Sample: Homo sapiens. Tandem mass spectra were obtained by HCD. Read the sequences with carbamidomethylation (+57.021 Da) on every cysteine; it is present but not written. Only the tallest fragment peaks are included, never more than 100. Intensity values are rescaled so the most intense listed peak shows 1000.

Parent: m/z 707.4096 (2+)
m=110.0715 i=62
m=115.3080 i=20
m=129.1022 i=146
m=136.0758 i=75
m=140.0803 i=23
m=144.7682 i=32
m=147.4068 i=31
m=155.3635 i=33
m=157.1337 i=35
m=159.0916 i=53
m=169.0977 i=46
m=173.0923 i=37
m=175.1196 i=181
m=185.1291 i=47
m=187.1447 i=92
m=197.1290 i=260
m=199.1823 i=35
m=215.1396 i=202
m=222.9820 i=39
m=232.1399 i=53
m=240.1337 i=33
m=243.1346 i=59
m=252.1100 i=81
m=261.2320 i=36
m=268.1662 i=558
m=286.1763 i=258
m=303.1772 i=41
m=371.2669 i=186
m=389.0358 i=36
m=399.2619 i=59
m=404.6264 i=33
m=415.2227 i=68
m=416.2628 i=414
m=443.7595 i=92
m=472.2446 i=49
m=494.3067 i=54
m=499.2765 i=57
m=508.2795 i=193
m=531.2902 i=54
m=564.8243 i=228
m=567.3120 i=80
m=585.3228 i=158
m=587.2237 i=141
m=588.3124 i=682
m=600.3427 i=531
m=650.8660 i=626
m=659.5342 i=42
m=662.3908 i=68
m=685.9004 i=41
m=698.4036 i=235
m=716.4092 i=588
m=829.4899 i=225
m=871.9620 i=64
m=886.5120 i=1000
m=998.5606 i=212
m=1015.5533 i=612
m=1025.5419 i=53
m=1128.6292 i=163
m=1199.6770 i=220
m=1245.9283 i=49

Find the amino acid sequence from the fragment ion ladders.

The neutral mass of the precursor (m/z 707.4096, 2+) is 1412.805 Da.

In the y series, reading runs from the C-terminus and begins at water plus a proton (19.018):
y1 175.1196: +156.1018 = R
y2 232.1399: +57.0203 = G
y3 303.1772: +71.0373 = A
y4 416.2628: +113.0856 = L/I
y5 531.2902: +115.0274 = D
y6 588.3124: +57.0222 = G
y7 716.4092: +128.0968 = K
y8 829.4899: +113.0807 = L/I
y9 886.5120: +57.0221 = G
y10 1015.5533: +129.0413 = E
y11 1128.6292: +113.0759 = L/I
y12 1199.6770: +71.0478 = A
From the last y ion to the whole peptide (MH+): 214.13 = a mass that would fit L/I + T

b ladder, read from the N-terminal end, beginning with a proton (1.007):
b2 215.1396: +214.1323 = a mass that would fit L/I + T
b3 286.1763: +71.0367 = A
b4 399.2619: +113.0856 = L/I
b 585.3228: +186.0609 = a mass that would fit W, or A + D, or E + G
b 698.4036: +113.0808 = L/I
b 998.5606: +300.1570 = an unread stretch

From these steps alone: <gap 214.1323>ALEGLKGDLAGR. Mass does not tell L from I, so L stands for either.

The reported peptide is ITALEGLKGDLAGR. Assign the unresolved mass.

214.1323 = IT (calculated 214.132)
Total: 1412.799 Da calculated, 1412.805 Da from the precursor.

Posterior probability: 99%
Peak identities: y9 (886.5120), y6 (588.3124), y13++ (650.8660), y10 (1015.5533), y7 (716.4092), b3-H2O (268.1662), y12++ (600.3427), y4 (416.2628), b2-H2O (197.1290), b3 (286.1763), b7 (698.4036), y11++ (564.8243), y8 (829.4899), y12 (1199.6770), b10 (998.5606), b2 (215.1396), y10++ (508.2795), a4 (371.2669), y1 (175.1196), y11 (1128.6292), b6 (585.3228), y9++ (443.7595), a2 (187.1447), b6-H2O (567.3120), internal TALE (415.2227), internal LE (243.1346), b4 (399.2619), y10-H2O++ (499.2765), y5 (531.2902), y2 (232.1399), internal AL (185.1291), y3 (303.1772), internal TA (173.0923), internal AL-CO (157.1337)